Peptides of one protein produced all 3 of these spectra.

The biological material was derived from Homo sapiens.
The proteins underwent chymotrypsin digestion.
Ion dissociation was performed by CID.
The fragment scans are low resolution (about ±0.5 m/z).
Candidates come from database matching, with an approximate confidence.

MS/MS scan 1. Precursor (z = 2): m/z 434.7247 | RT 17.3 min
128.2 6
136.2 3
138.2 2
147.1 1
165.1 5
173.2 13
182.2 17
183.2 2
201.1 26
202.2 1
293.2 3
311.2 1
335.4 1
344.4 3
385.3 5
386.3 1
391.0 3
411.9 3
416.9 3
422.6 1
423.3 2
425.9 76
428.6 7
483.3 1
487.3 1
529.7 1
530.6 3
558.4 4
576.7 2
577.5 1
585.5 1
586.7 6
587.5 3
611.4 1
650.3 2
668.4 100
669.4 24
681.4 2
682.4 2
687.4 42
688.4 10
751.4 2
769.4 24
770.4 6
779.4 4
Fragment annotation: 136.2 = imm(Y), 173.2 = a2, 182.2 = y1, 201.1 = b2, 293.2 = y2-H2O, 311.2 = y2, 385.3 = y7++, 425.9 = precursor-H2O++, 487.3 = b5, 558.4 = b6, 668.4 = y6, 687.4 = b7, 688.4 = b7 isotope, 769.4 = y7, 770.4 = y7 isotope
Proposed peptide: VTGKTAEY
Estimated confidence: 0.99

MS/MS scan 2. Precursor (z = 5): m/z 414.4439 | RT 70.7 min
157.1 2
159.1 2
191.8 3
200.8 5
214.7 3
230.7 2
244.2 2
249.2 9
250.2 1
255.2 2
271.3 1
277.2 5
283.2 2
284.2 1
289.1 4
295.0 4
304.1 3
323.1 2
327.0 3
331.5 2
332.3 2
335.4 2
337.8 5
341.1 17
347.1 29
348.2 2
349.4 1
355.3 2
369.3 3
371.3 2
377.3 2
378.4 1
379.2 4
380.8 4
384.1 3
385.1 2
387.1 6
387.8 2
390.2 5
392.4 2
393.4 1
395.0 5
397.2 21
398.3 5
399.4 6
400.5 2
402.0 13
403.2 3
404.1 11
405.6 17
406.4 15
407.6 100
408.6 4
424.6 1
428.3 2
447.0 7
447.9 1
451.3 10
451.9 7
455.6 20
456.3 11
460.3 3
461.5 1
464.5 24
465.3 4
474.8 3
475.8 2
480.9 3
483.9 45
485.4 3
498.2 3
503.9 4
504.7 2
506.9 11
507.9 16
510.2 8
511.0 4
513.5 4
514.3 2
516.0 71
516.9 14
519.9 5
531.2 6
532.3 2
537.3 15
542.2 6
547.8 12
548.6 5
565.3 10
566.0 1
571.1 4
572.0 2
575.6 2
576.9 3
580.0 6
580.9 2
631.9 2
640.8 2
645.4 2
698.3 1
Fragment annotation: 341.1 = b3, 347.1 = y3, 451.3 = y8++, 455.6 = b8++, 460.3 = y4, 506.9 = y9-H2O++, 516.0 = y9++, 531.2 = y5, 532.3 = y5 isotope, 537.3 = b14+++, 547.8 = y14+++
Proposed peptide: RSPSIRNVQELKEAIKSL
Estimated confidence: 0.99

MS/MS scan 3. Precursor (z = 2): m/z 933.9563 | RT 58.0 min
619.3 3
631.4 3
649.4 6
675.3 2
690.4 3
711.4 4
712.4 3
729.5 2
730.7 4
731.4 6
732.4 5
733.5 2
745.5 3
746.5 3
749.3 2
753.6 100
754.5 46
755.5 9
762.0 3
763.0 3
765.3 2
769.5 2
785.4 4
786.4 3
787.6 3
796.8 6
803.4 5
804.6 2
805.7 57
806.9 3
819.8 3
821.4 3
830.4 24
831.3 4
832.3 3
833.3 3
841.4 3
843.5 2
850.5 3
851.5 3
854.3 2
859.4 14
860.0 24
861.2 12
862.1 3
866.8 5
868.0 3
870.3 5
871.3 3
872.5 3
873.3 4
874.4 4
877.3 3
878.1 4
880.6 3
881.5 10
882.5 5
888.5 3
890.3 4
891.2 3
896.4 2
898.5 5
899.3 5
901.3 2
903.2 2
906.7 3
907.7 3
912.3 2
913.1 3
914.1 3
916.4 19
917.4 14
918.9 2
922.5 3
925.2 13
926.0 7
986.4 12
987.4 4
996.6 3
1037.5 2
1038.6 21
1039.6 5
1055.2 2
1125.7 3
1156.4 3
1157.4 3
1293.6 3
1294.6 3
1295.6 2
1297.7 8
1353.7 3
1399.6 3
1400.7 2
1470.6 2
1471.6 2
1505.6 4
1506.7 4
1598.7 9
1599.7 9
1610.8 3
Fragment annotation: 711.4 = y6, 805.7 = y15++, 854.3 = b8-NH3, 859.4 = b16-H2O++, 881.5 = y8, 882.5 = y8 isotope, 925.2 = precursor-H2O++, 986.4 = b9, 987.4 = b9 isotope, 996.6 = y9, 1125.7 = y10, 1156.4 = b11, 1399.6 = b13, 1400.7 = b13 isotope, 1470.6 = b14, 1471.6 = b14 isotope, 1598.7 = b15, 1599.7 = b15 isotope
Proposed peptide: KEPC(cam)GGLEDAVNEAKHL
Estimated confidence: 0.99

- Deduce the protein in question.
  Collagen alpha-1(VI) chain (COL6A1, P12109).

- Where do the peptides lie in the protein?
  KEPCGGLEDAVNEAKHL (166-182), RSPSIRNVQELKEAIKSL (677-694), VTGKTAEY (987-994).

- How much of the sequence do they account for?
  4%, that is 43 of 1028 residues.